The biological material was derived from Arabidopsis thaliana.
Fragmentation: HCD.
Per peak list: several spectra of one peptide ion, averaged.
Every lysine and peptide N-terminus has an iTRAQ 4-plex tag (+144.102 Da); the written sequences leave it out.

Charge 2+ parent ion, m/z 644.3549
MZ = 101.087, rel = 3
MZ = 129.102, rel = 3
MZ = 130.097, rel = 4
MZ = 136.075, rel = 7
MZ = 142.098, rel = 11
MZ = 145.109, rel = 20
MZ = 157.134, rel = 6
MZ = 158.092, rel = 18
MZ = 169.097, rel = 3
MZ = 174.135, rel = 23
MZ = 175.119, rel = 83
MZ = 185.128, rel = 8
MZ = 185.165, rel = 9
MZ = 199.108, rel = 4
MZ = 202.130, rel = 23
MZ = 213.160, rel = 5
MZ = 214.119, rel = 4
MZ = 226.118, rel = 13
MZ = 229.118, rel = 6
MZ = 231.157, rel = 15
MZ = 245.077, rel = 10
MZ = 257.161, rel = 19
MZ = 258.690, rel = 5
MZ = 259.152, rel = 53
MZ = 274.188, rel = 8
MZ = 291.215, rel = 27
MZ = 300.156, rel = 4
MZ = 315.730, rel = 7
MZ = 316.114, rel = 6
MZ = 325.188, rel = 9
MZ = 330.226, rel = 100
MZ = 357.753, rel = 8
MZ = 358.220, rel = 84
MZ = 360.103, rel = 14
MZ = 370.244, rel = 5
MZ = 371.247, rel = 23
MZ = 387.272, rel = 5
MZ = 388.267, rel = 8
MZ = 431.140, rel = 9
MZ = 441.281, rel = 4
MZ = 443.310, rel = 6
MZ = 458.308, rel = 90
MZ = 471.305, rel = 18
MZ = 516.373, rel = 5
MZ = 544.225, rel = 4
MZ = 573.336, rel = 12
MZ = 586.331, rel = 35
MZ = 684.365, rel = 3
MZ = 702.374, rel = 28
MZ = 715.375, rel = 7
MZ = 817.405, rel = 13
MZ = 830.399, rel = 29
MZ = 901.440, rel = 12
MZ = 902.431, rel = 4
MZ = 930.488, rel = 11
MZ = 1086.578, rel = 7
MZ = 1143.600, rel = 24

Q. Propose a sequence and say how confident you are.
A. GGVIDEDALVR (99%)

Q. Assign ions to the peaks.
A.
- 330.226: a_3
- 458.308: y_4
- 358.220: b_3
- 175.119: y_1
- 259.152: b_2
- 586.331: b_5
- 830.399: b_7
- 702.374: y_6
- 202.130: b_1
- 174.135: a_1
- 145.109: intact tag
- 257.161: y_2-NH3
- 471.305: b_4
- 158.092: y_1-NH3
- 231.157: a_2
- 360.103: int(DED)
- 817.405: y_7
- 573.336: y_5
- 901.440: b_8
- 930.488: y_8
- 245.077: int(DE)
- 431.140: int(DEDA)
- 185.165: int(VI-CO)
- 274.188: y_2
- 185.128: int(AL)
- 715.375: b_6
- 1086.578: y_10
- 316.114: int(EDA)
- 157.134: int(AL-CO)
- 443.310: a_4
- 229.118: int(ID)
- 370.244: y_3-NH3
- 213.160: int(VI)
- 387.272: y_3
- 300.156: int(DAL)
- 902.431: b_8 13C
- 441.281: y_4-NH3
- 684.365: y_6-H2O

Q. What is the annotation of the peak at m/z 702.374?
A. That peak, m/z 702.374, is y_6: the last 6 residues (EDALVR), charge 1+.

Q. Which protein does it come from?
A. D-3-phosphoglycerate dehydrogenase 1, chloroplastic (PGDH1, O49485), residues 292 to 302; number of other genes with the same peptide: 1.

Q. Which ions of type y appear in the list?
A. y1, y2, y3, y4, y5, y6, y7, y8 and y10.